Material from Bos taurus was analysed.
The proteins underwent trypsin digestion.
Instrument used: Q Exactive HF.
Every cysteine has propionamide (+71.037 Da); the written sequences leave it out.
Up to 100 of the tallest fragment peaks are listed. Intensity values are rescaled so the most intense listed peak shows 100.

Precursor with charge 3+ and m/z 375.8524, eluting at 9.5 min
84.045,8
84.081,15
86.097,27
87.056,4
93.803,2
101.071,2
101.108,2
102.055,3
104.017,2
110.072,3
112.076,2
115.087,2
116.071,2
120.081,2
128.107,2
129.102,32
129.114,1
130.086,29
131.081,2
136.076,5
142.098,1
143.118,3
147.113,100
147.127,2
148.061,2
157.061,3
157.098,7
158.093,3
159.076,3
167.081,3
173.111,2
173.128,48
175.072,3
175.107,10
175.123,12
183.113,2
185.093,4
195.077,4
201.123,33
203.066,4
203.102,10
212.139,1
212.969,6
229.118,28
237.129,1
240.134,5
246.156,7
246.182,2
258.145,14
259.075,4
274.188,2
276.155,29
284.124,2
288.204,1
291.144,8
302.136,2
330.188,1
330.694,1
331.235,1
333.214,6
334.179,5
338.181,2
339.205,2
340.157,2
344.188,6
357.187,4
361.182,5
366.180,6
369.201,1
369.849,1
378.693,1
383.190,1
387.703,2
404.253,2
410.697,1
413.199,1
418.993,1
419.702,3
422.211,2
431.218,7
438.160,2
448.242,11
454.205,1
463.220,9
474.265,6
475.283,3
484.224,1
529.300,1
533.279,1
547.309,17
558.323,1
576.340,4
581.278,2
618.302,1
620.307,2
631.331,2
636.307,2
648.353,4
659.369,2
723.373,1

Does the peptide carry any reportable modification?
The answer is yes: oxidation on M5.

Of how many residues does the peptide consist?
Its length is 10 residues.

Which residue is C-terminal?
Lysine, symbol K.

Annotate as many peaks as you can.
- y1, 147.113
- a2, 173.128
- b2, 201.123
- y1-H2O, 129.102
- y1-NH3, 130.086
- y2, 276.155
- immonium L/I, 86.097
- immonium K-NH3, 84.081
- y2-H2O, 258.145
- y8++, 463.220
- immonium E-H2O, 84.045
- y8-CH4SO++, 431.218
- y5, 576.340
- SD internal, 203.066
- y7++, 419.702
- y4, 475.283
- immonium E, 102.055
- SD-CO internal, 175.072
- y3, 404.253
- y6-CH4SO, 659.369
- y7-CH4SO++, 387.703
- b2-H2O, 183.113
- immonium K, 101.108
- y7-H2O++, 410.697
- y5-H2O, 558.323
- precursor-H2O+++, 369.849
- y6, 723.373
- y8-H2O++, 454.205

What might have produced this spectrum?
SLSDM(+15.99)TAKEK (very high)

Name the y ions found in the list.
y1, y2, y3, y4, y5, y6, y7 and y8.